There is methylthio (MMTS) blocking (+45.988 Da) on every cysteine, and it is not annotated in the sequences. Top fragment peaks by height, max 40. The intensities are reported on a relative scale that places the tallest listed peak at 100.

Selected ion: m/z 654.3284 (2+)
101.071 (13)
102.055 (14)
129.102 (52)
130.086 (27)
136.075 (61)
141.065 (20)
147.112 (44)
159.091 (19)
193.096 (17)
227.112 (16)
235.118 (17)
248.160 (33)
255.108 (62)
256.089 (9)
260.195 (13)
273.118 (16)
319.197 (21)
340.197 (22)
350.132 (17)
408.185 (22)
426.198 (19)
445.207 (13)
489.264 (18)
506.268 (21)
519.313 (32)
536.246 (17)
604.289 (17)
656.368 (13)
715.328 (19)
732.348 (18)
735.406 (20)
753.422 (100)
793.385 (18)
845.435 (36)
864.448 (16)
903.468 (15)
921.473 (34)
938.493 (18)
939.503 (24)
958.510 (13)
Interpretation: EGYLLQDGGDLK [0.99]
Mods: none | Elemental formula: C57H90N14O21 | Share of listed intensity explained: 36% | Cleavages seen: 7 of 11 | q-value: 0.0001 | Source protein: Bud site selection protein 4 (BUD4, P47136) | Position in protein: 1306-1317 | Precursor neutral mass: 1306.642 Da
Fragment annotation:
101.071 (13) (Q immonium)
102.055 (14) (a1)
129.102 (52) (y1-H2O)
130.086 (27) (y1-NH3)
136.075 (61) (Y immonium)
141.065 (20) (none)
147.112 (44) (y1)
159.091 (19) (none)
193.096 (17) (none)
227.112 (16) (none)
235.118 (17) (none)
248.160 (33) (none)
255.108 (62) (none)
256.089 (9) (none)
260.195 (13) (y2)
273.118 (16) (none)
319.197 (21) (none)
340.197 (22) (none)
350.132 (17) (b3)
408.185 (22) (none)
426.198 (19) (none)
445.207 (13) (b4-H2O)
489.264 (18) (y5)
506.268 (21) (none)
519.313 (32) (none)
536.246 (17) (none)
604.289 (17) (y6)
656.368 (13) (none)
715.328 (19) (none)
732.348 (18) (y7)
735.406 (20) (none)
753.422 (100) (none)
793.385 (18) (none)
845.435 (36) (y8)
864.448 (16) (none)
903.468 (15) (none)
921.473 (34) (none)
938.493 (18) (none)
939.503 (24) (none)
958.510 (13) (y9)

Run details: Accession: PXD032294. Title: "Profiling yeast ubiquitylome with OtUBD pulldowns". The biological material was derived from Saccharomyces cerevisiae. Proteolysis: trypsin. Instrument = Q Exactive.